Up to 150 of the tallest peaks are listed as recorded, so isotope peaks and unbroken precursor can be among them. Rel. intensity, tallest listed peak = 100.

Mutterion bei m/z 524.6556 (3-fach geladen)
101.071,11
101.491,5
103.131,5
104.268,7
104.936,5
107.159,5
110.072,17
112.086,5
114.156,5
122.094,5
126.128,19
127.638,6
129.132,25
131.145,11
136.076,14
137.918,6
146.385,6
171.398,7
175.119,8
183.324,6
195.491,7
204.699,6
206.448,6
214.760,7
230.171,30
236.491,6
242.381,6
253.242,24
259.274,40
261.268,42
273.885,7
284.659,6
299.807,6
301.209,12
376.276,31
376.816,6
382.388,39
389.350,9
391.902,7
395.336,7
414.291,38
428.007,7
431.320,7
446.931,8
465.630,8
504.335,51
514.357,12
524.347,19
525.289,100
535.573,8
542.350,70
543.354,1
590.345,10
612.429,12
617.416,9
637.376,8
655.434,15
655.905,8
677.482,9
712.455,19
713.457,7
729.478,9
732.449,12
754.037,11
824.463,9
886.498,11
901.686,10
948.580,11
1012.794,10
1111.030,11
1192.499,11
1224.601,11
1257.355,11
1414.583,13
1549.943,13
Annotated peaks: [(376.28, "y1 +K[+229.1629]"), (504.34, "y2 +Q"), (617.42, "y3 +L"), (732.45, "y4 +D"), (301.21, "b1 +[+229.1629]-A"), (414.29, "b2 +L"), (542.35, "b3 +Q"), (655.43, "b4 +L"), (712.46, "b5 +G"), (514.36, "a3"), (101.07, "immonium Q"), (230.17, "intact tag"), (126.13, "tag reporter"), (129.13, "tag reporter"), (131.15, "tag reporter"), (543.35, "b3 13C"), (713.46, "b5 13C")]
Suggested sequence: [+229.1629]-ALQLGQDLQK[+229.1629]
Estimated probability: 0.99
Theoretical neutral mass: 1570.9448 Da
Error: +0.1 ppm
Protein: Integrin-linked kinase (MGAL_10B056091, A0A8B6DHU9)
Residues: 12-21
Protein's organism: Mytilus galloprovincialis
Measured neutral mass: 1570.945 Da

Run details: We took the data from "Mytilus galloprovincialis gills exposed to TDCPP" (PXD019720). The sample derives from Mytilus galloprovincialis. Sample details: run type: fraction series; material: gills; mixed conditions: control, solvent control (acetone) and TDCPP 10 µg/L at 7 and 28 days; extract: high pH reversed-phase peptide fraction; fraction: fraction 6. Enzyme: trypsin. Acquisition was done on LTQ Orbitrap Elite.